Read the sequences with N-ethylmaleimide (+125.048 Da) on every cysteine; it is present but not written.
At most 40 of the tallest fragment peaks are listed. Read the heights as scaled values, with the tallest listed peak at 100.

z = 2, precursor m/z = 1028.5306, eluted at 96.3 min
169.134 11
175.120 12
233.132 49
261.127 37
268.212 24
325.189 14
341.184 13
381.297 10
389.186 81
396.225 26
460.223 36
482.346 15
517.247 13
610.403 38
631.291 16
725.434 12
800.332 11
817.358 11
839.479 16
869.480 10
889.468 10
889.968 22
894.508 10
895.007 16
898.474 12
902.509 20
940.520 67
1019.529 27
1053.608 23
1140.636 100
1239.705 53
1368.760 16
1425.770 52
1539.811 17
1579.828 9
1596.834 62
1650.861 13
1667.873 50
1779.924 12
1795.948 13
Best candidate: M(ox)IQAGNGEVSITNDGATILK(+8) (confident)
PTMs: oxidation on M1 and a heavy SILAC label on K20; Calculated monoisotopic mass: 2055.0398 Da; Share of listed intensity explained: 89%; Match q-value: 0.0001; Protein match: T-complex protein 1 subunit delta (CCT4, Q9VK69); Species: Drosophila melanogaster; Neutral mass: 2055.047 Da; Order taken from the database: M1-I2, G15-A16, L19-K20
Assigned peaks:
mz,ion
268.21,y2
381.30,y3
482.35,y4
610.40,y6
725.43,y7
839.48,y8
940.52,y9
1053.61,y10
1140.64,y11
1239.71,y12
1368.76,y13
1425.77,y14
1539.81,y15
1596.83,y16
1667.87,y17
1795.95,y18
898.47,y18^2+
261.13,b2
389.19,b3
460.22,b4
517.25,b5
631.29,b6
817.36,b8
1650.86,y17-NH3
889.47,y18-H2O^2+
325.19,b3-CH4SO
396.23,b4-CH4SO
800.33,b8-NH3
233.13,a2
1019.53,prec-H2O^2+
889.97,y18-H2O^2+ isotope

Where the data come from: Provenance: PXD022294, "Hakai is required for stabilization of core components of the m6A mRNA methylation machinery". In terms of species, the sample is from Drosophila melanogaster. The sample: strain: S2R+; material: cells; silac mix: Hakai knockdown (heavy) vs lacZ control knockdown (light), forward. Digest: trypsin. Fragment spectra were generated by HCD and measured on Q Exactive Plus.